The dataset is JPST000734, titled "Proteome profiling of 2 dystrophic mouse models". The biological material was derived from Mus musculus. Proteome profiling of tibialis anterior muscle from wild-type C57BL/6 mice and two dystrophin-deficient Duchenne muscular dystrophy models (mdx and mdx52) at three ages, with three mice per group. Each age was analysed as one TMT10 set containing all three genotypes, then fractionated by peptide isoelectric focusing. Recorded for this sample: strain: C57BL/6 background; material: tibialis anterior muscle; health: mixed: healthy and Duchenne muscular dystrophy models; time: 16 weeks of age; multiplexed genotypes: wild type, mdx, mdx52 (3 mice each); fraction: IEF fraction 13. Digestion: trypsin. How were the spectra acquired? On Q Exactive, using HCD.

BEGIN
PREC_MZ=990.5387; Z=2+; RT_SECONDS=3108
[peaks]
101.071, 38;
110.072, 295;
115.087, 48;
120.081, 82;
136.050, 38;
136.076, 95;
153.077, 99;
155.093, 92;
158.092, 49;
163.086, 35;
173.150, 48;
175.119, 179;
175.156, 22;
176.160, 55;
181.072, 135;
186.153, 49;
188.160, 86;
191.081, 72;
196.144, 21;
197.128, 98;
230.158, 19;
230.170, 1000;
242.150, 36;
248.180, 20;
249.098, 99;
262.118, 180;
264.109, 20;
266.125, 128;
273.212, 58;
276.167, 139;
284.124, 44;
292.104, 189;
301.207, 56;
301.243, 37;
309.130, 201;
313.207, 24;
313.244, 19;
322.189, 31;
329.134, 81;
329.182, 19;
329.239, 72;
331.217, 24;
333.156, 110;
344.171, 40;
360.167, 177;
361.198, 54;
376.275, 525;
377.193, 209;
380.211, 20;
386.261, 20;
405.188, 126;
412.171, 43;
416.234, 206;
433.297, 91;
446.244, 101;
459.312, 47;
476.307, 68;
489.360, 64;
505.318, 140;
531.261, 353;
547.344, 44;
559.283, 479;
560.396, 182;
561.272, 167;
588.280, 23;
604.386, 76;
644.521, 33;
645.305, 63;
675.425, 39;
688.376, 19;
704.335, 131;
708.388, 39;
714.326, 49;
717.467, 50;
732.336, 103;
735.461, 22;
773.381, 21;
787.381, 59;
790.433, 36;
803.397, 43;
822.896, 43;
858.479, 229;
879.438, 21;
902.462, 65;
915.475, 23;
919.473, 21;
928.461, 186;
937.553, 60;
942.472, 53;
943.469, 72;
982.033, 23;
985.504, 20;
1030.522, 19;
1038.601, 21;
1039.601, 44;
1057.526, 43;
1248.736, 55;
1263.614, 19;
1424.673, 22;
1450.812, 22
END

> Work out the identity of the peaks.
m/z 376.275: y1
m/z 505.318: y2
m/z 604.386: y3
m/z 717.467: y4
m/z 937.553: y6
m/z 1038.601: y7
m/z 1248.736: y9
m/z 301.207: b1
m/z 416.234: b2
m/z 531.261: b3
m/z 588.280: b4
m/z 645.305: b5
m/z 732.336: b6
m/z 942.472: b8
m/z 1263.614: b11
m/z 714.326: b6-H2O
m/z 273.212: a1
m/z 136.076: Y immonium
m/z 230.170: intact tag

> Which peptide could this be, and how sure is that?
[+229.1629]-ADDGGSPITGYLVEK[+229.1629] (0.99)

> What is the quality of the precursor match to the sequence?
Error +0.6 ppm vs. calculated m/z 990.5381.